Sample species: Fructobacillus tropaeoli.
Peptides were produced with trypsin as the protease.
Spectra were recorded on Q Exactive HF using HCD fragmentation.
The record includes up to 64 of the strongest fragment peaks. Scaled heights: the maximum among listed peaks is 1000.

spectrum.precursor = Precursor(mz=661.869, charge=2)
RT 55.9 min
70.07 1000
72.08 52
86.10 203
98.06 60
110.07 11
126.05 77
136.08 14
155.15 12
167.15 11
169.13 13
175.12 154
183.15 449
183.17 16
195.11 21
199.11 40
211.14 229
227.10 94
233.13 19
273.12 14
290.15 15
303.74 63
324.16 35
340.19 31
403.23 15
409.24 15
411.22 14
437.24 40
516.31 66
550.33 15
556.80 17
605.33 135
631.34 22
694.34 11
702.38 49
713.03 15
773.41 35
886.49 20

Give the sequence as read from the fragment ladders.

A neutral mass of 1321.723 Da follows from the precursor at m/z 661.869 with charge 2+.

y ladder, read from the C-terminal end, beginning with water plus a proton (19.018):
y1 175.12: +156.10 = R
y2 290.15: +115.03 = D
y3 403.23: +113.08 = L/I
y4 516.31: +113.08 = L/I
y5 631.34: +115.03 = D
y6 702.38: +71.04 = A
y7 773.41: +71.03 = A
y8 886.49: +113.08 = L/I
Last y -> MH+ (whole peptide): 436.24 = a gap of unknown composition

b-ion ladder, read starting at the N-terminus, from a single proton (1.007):
b2 211.14: +210.13 = a gap that fits L/I + P (order open)
b4 437.24: +226.10 = a gap that fits E + P (order open)
b5 550.33: +113.09 = L/I

What the steps support is (210.13 Da)(226.10 Da)LAADLLDR; they leave the rest open. L is written for L/I.

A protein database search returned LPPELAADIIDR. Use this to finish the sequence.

The gap of 210.13 is LP, calculated 210.137.
The gap of 226.10 is PE, calculated 226.095.
Total: 1321.724 Da calculated, 1321.723 Da from the precursor.

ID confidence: confident
Fragment assignments: 175.12 y1, 290.15 y2, 403.23 y3, 516.31 y4, 631.34 y5, 702.38 y6, 773.41 y7, 886.49 y8, 556.80 y10++, 605.33 y11++, 211.14 b2, 437.24 b4, 550.33 b5, 273.12 y2-NH3, 183.15 a2, 409.24 a4, 195.11 int. PP, 199.11 int. PE-CO, 227.10 int. PE, 324.16 int. PPE, 340.19 int. PEL, 411.22 int. PELA, 70.07 imm P, 86.10 imm L/I